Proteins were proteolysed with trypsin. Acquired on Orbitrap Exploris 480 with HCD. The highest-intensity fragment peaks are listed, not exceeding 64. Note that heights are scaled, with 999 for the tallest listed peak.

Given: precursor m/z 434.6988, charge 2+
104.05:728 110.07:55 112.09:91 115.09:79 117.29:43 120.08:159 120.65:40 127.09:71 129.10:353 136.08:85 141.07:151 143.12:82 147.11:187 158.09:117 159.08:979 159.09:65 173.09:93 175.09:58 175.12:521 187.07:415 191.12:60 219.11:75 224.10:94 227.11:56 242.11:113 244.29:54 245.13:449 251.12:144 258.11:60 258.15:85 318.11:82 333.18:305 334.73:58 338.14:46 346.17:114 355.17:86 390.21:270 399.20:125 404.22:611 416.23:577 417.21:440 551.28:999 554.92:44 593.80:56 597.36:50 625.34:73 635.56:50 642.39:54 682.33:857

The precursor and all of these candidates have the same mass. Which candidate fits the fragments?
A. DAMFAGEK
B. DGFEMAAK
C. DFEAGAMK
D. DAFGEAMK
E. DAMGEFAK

Choice A, DAMFAGEK. Matched b and y ions by option: 7 for A, 1 for B, 1 for C, 3 for D and 5 for E.

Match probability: 98%
Matched peaks: 147.11 y(1), 333.18 y(3), 404.22 y(4), 551.28 y(5), 682.33 y(6), 187.07 b(2), 318.11 b(3), 129.10 y(1)-H2O, 258.15 y(2)-H2O, 159.08 a(2), 191.12 FA-CO internal, 219.11 FA internal, 258.11 AGE internal, 104.05 M immonium, 120.08 F immonium